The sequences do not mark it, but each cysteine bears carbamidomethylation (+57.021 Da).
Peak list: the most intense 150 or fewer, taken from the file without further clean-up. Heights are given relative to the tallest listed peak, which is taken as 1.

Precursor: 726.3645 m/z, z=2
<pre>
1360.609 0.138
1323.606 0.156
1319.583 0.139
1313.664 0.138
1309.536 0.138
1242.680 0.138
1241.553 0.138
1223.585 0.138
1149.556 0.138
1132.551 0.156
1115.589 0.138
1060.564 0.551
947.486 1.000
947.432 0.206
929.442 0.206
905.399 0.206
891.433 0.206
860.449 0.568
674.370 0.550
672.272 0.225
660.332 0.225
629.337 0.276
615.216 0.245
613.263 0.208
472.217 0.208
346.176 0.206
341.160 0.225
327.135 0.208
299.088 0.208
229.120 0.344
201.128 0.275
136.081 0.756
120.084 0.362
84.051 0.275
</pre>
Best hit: DLYLSWGTVLER
Match confidence: 90%
PTMs: none | Mass error: -21.5 ppm | Explained intensity: 35% | Cleavages seen: 5 of 11 | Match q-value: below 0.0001 | Source protein: Gem-associated protein 5 (GEMIN5, Q8TEQ6) | Location: 1024-1035 | Precursor neutral mass: 1450.714 Da
Matched peaks: {"229.120": "b2", "660.332": "y11-NH3++", "674.370": "y6", "860.449": "y7", "947.486": "y8", "1060.564": "y9"}

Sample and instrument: Sampled organism(s): Homo sapiens. Conditions of this sample: strain: induced pluripotent stem cell line 606A1, passage 46; material: cell lysate. The digest was prepared with trypsin. Spectra from TripleTOF 5600.